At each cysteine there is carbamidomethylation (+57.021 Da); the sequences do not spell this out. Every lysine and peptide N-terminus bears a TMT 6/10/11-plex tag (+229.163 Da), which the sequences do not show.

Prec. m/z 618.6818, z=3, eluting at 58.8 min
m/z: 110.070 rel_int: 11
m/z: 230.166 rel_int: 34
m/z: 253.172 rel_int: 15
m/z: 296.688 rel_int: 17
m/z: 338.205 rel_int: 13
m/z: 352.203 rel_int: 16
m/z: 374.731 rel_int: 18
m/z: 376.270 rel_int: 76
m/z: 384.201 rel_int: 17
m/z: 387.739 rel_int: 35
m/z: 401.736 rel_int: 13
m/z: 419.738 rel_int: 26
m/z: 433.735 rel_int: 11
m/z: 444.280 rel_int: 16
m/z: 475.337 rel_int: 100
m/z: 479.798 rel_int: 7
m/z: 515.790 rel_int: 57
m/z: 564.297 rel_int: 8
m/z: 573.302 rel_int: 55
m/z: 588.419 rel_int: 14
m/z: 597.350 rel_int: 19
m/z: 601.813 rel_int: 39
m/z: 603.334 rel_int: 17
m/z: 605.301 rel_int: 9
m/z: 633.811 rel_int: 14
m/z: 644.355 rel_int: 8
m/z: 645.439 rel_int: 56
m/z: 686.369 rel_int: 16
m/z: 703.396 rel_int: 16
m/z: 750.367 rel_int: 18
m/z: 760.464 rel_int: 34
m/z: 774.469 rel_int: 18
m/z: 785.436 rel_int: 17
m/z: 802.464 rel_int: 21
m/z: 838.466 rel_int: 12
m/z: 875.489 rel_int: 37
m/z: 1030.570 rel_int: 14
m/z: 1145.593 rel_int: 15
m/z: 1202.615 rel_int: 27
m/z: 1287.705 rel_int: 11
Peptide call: RFSM[Oxidation]VIDN[Deamidated]GIVK
P(correct): 0.99
Elemental formula: C77[13C]8H142N18[15N]2O23S
Theoretical neutral mass: 1853.0487 Da
Mass error: -13.5 ppm
Matched intensity: 56%
Bonds covered: 8 of 11
Protein match: Peroxiredoxin-5, mitochondrial (Prdx5, P99029)
Protein positions: 176-187
Taxon: Mus musculus
Observed mass: 1853.024 Da
Assigned peaks: 230.166 -> tag ion, 376.270 -> y1, 384.201 -> b4²⁺, 433.735 -> b5²⁺, 475.337 -> y2, 588.419 -> y3, 597.350 -> precursor-CH4SO³⁺, 603.334 -> b3-NH3, 605.301 -> b8²⁺, 633.811 -> b9²⁺, 645.439 -> y4, 703.396 -> b4-CH4SO, 750.367 -> b4-NH3, 760.464 -> y5, 802.464 -> b5-CH4SO, 875.489 -> y6, 1030.570 -> b7-CH4SO, 1145.593 -> b8-CH4SO, 1202.615 -> b9-CH4SO

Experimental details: organism=Mus musculus. Sample conditions: run type: fraction series; material: striatum; mixed conditions: vehicle + L-dopa and sitagliptin + L-dopa; fraction: fraction 11. Peptides were generated by digestion with trypsin. Run on Orbitrap Exploris 240, fragmented with HCD.